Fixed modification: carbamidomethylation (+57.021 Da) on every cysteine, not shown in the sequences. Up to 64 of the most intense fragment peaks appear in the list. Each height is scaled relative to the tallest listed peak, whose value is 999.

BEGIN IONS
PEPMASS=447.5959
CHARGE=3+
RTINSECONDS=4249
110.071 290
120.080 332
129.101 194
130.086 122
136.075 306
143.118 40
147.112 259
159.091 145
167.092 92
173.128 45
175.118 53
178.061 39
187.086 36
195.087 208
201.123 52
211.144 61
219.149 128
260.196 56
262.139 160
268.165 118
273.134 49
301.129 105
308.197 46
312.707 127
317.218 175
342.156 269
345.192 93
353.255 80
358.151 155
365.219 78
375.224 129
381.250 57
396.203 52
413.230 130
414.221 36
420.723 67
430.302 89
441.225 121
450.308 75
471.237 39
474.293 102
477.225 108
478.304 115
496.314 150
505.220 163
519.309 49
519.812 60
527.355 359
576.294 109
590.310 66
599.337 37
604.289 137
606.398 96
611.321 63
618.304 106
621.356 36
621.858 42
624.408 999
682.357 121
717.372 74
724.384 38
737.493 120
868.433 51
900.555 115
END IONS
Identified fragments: y1+ = 147.112, y2+ = 260.196, y3+ = 317.218, y4+ = 430.302, y5+ = 527.355, y6+ = 624.408, y6++ = 312.707, y7+ = 737.493, y8+ = 900.555, y9++ = 519.309, y11++ = 621.356, b4+ = 441.225, b5+ = 604.289, b6+ = 717.372, y1-H2O+ = 129.101, y1-NH3+ = 130.086, a2+ = 219.149, a4+ = 413.230, a5+ = 576.294, int GH-CO = 167.092, int GH = 195.087, int IP = 211.144, int PLG = 268.165, int HY-CO = 273.134, int HY = 301.129, int IPP = 308.197, int FGH = 342.156, int GHY = 358.151, int PPLG = 365.219, int PLGL = 381.250, int GHYI = 471.237, int PPLGL = 478.304, int FGHY = 505.220, Imm-H = 110.071, Imm-F = 120.080, Imm-Y = 136.075, y9++ isotope = 519.812, y11++ isotope = 621.858
Best hit: VFGHYIPPLGLK
ID confidence: 0.99
Modified residues: none
Chemical formula: C67H101N15O14
Precursor error: +0.5 ppm
Matched intensity: 75%
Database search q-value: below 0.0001
From protein: CDP-alcohol phosphatidyltransferase superfamily protein (TGME49_261760, S8GM12)
Order taken from the database: F2-G3

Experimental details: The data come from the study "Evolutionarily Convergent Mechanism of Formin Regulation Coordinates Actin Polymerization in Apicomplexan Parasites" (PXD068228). Sampled organism(s): Toxoplasma gondii ME49. Sample conditions: strain: ME49; extract: in-gel tryptic digest. The protease used was trypsin. The instrument was Orbitrap Eclipse.